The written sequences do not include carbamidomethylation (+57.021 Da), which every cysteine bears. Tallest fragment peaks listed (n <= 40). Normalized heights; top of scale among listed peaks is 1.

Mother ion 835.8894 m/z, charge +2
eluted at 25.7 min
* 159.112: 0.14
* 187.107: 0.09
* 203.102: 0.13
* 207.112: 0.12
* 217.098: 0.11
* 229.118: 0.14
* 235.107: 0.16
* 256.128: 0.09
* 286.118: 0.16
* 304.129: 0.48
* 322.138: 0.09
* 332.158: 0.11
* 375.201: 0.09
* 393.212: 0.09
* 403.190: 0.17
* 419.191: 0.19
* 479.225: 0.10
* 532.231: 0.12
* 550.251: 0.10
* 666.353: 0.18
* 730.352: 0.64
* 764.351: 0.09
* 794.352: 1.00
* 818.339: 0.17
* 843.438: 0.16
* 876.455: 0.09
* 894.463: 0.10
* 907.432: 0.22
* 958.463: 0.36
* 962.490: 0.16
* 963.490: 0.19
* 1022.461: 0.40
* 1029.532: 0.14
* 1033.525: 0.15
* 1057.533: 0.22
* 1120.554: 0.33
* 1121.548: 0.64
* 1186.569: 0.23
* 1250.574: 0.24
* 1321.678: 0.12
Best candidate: FSSVEVDLPAM(+15.99)M(+15.99)GQK (almost certain, 99%)
Modifications: oxidation on M11 and oxidation on M12 | Molecular formula: C71H115N17O25S2 | Explained intensity: 71% | Cleavages seen: 8 of 14 | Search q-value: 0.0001 | Observed mass: 1669.764 Da | Order not fixed by the main ion series: F1-S2, P9-M11, M12-K15
Fragment ions: 159.112 (internal SV-CO); 187.107 (internal SV); 207.112 (a2); 217.098 (b2-H2O); 229.118 (internal VE); 235.107 (b2); 304.129 (b3-H2O); 322.138 (b3); 403.190 (b4-H2O); 479.225 (y4); 532.231 (b5-H2O); 550.251 (b5); 730.352 (y7-CH4SO); 764.351 (b7); 794.352 (y7); 843.438 (y8-CH4SO); 907.432 (y8); 958.463 (y9-CH4SO); 1022.461 (y9); 1057.533 (y10-CH4SO); 1121.548 (y10); 1186.569 (y11-CH4SO); 1250.574 (y11)

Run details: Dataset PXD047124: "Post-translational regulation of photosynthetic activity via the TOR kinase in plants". The sample was sourced from Nicotiana benthamiana. Conditions of this sample: material: leaf; treatment: biotin labelling; extract: streptavidin enrichment of biotinylated proteins. For digestion, trypsin was used. The fragmentation method was HCD, and the measurements were made on Q Exactive.